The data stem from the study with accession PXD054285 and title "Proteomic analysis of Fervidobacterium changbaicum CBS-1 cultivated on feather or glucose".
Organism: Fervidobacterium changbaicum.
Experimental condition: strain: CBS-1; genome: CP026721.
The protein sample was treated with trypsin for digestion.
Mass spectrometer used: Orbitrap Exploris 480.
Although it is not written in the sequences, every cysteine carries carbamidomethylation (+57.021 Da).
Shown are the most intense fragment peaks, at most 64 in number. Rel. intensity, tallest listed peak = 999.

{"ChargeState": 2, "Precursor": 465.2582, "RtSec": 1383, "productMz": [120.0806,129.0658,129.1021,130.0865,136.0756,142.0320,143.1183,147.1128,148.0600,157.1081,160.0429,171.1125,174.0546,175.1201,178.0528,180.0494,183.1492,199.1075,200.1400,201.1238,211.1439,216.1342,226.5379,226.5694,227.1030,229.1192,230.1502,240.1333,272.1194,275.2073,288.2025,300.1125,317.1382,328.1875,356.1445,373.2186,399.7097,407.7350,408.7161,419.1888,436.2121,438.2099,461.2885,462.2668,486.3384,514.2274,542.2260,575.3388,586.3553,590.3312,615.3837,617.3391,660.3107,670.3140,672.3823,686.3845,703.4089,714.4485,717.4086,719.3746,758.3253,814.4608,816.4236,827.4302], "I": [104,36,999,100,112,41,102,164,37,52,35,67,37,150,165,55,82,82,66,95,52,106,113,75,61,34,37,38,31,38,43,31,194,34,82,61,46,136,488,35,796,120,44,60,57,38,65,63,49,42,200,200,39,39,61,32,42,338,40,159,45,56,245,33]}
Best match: LPEEWKK (99%)
Modified residues: none | Molecular formula: C44H68N10O12 | Calculated mass: 928.5018 Da | Precursor error: +0.0 ppm | Intensity explained: 36% | Cleavages seen: 6 of 6 | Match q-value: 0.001 | Protein: ATP-dependent protease ATPase subunit HslU (hslU, A0ABX5QTI0) | Position in protein: 49-55 | Neutral mass: 928.502 Da
Fragment matches:
ion	m/z
y1	147.1128
y2	275.2073
y3	461.2885
y4	590.3312
y5	719.3746
y6	816.4236
y6++	408.7161
b2	211.1439
y1-H2O	129.1021
y1-NH3	130.0865
y6-H2O++	399.7097
a2	183.1492
int(PEE)	356.1445
int(PEEW)	542.2260